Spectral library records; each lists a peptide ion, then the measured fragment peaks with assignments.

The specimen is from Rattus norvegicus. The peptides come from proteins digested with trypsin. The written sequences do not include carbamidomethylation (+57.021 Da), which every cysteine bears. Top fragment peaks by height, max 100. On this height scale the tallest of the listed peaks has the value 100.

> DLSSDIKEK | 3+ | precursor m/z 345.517
• 201.124(100) "a2"
• 129.102(70) "y1-H2O"
• 147.077(26) "internal-SS-CO"
• 404.250(18) "y3"
• 258.145(16) "y2-H2O"
• 141.102(16)
• 147.113(16) "y1"
• 102.055(15) "imm. E"
• 276.156(14) "y2"
• 175.071(13) "internal-SS"
• 156.102(12)
• 240.134(12)
• 130.086(12) "y1-NH3"
• 129.066(12)
• 517.335(11) "y4"
• 157.061(11) "internal-SS-H2O"
• 183.113(10)
• 632.362(10) "y5"
• 259.171(9) "y4++"
• 248.161(8)
• 272.088(8) "internal-SSD-H2O"
• 138.091(6)
• 229.118(6) "b2"
• 360.201(6) "y6++"
• 184.097(6)
• 719.393(6) "y6"
• 290.098(5) "internal-SSD"
• 199.181(5)
• 242.186(5) "internal-IK"
• 403.716(4) "y7++"
• 462.256(4)
• 175.119(4)
• 131.082(4)
• 187.108(4)
• 155.118(4)
• 203.066(4) "internal-SD"
• 143.118(4)
• 575.339(4)
• 486.257(4) "internal-DIKE"
• 115.051(4)
• 174.992(3)
• 113.108(3)
• 386.239(3) "y3-H2O"
• 270.145(3)
• 262.151(3)
• 286.140(3)
• 371.229(3) "internal-IKE"
• 573.289(3)
• 166.086(2)
• 417.246(2)
• 213.124(2)
• 173.129(2)
• 195.113(2)
• 202.082(2)
• 316.685(2) "y5++"
• 413.167(2)
• 347.228(2)
• 120.081(2)
• 222.124(2)
• 215.103(2)
• 230.150(2)
• 316.151(2) "b3"
• 101.108(2) "imm. K"
• 530.332(2)
• 488.319(2)
• 241.119(2)
• 394.711(2) "y7-H2O++"
• 100.040(2)
• 232.111(2)
• 298.140(2) "b3-H2O"
• 101.071(2)
• 185.056(2) "internal-SD-H2O"
• 351.195(1) "y6-H2O++"
• 387.223(1) "y3-NH3"
• 142.087(1)
• 110.024(1)
• 375.235(1)
• 260.106(1)
• 281.114(1)
• 375.187(1)
• 614.351(1) "y5-H2O"
• 250.949(1)
• 185.165(1)
• 519.297(1)
• 110.072(1)
• 499.323(1) "y4-H2O"
• 176.989(1)
• 158.093(1)
• 252.997(1)
• 260.197(1)
• 328.187(1)
• 555.278(1)
• 212.140(1)
• 159.077(1)
• 187.144(1)
• 389.240(1)
• 232.938(1)
• 444.245(1) "internal-SDIK"
Certainty: almost certain